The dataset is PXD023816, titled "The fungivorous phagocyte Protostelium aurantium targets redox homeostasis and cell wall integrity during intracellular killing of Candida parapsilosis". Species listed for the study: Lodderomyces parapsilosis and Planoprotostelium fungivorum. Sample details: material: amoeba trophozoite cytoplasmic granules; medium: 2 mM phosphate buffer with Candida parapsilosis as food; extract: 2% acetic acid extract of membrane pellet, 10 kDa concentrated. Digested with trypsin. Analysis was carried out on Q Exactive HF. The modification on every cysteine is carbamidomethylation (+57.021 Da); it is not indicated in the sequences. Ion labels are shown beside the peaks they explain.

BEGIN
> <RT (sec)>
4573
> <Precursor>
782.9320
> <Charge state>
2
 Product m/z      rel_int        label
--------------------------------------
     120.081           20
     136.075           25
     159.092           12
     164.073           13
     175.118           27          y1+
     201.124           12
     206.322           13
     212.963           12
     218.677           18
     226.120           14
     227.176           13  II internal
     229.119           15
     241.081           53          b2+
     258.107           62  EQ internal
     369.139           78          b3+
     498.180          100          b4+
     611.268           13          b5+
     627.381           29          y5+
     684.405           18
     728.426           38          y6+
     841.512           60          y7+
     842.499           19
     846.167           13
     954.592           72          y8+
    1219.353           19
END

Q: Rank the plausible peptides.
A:
1. (pyro)-QEQEIIITPELLR	near certain, 99%

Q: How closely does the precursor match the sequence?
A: That is an error of -0.9 ppm, since the calculated m/z is 782.9327.

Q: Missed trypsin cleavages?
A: Count: 0.

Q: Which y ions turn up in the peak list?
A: y1, y5, y6, y7 and y8.

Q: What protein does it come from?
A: Peptidase S53 domain-containing protein (PROFUN_14713, A0A2P6MZ51, Planoprotostelium fungivorum), residues 195 to 207.